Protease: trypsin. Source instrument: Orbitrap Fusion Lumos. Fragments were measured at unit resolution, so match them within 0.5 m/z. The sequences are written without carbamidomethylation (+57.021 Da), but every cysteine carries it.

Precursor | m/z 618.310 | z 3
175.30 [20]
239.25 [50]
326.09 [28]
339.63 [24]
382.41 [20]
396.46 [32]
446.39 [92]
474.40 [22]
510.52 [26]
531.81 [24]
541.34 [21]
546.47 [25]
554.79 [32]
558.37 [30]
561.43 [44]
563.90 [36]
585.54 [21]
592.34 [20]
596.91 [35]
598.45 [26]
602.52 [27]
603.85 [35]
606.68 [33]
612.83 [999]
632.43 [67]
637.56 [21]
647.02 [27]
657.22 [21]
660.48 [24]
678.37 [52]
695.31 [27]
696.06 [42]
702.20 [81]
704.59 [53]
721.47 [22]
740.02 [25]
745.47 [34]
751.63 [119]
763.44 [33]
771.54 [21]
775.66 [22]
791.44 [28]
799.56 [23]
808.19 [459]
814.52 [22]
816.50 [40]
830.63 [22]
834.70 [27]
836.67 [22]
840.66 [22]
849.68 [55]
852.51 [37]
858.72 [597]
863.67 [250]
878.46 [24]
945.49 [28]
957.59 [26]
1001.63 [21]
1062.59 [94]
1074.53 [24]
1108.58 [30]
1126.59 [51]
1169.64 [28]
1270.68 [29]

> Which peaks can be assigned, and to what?
175.30 [y(1) +R], 446.39 [y(4) +AAE], 561.43 [y(5) +D], 632.43 [y(6) +A], 745.47 [y(7) +L], 816.50 [y(8) +A], 945.49 [y(9) +E], 1074.53 [y(10) +E], 702.20 [y(13)^2 +GRD], 751.63 [y(14)^2 +V], 808.19 [y(15)^2 +L], 858.72 [y(16)^2 +T], 239.25 [b(2) +HT], 1108.58 [b(10)], 647.02 [b(12)^2 +LA], 704.59 [b(13)^2 +D], 740.02 [b(14)^2 +A], 775.66 [b(15)^2 +A]

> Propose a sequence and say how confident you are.
HTLVGRDEEALADAAER
Chance of being right: 0.99
Close rivals: -

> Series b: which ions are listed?
b2, b10, b12, b13, b14 and b15.

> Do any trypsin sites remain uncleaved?
missed=1; after R6.